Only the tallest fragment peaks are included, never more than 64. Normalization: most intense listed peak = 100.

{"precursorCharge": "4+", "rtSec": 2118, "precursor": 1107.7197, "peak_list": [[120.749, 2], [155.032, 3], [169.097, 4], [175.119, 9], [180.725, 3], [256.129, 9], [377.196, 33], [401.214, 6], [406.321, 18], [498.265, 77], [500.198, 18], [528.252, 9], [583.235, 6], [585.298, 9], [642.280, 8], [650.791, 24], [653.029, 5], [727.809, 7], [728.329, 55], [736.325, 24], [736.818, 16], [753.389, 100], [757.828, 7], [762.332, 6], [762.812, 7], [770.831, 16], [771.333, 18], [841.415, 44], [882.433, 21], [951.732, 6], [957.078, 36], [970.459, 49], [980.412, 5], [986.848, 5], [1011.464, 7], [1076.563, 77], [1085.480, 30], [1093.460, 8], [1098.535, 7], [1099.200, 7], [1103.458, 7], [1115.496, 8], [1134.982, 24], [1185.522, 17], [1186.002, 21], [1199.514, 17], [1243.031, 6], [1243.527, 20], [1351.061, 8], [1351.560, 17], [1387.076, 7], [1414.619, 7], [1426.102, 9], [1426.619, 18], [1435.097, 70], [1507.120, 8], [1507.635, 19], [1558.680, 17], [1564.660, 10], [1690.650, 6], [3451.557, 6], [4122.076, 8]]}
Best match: RQQDAEIEDNTNGSPASEDTPEEEEEEEEEEEPASPPER, good
Modified residues: none
Chemical formula: C176H267N49O85
Calculated monoisotopic mass: 4426.8077 Da
Mass error: +9.5 ppm
From protein: Ephexin-1 (NGEF, Q8N5V2)
Location: 195-233
Measured neutral mass: 4426.850 Da
Residues whose order the peaks leave open: R1-D4, A5-E6, P15-E30, P33-A34, P37-E38
Fragment matches:
int. PA	169.10
y1	175.12
int. SPA	256.13
y7++	377.20
y3	401.21
y4	498.27
int. PASED	500.20
b4	528.25
y5	585.30
b11-NH3++	642.28
b11++	650.79
b13-NH3++	727.81
b6	728.33
b13++	736.33
y7	753.39
b14-H2O++	770.83
b14-NH3++	771.33
b7	841.42
y8	882.43
b8	970.46
y9	1011.46
b9	1085.48
parent-NH3++++	1103.46
b10	1199.51
b12	1414.62
b27-NH3++	1507.12
b14	1558.68

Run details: Species sampled: Homo sapiens. The enzyme used for digestion was trypsin. Note that fragmentation was by HCD.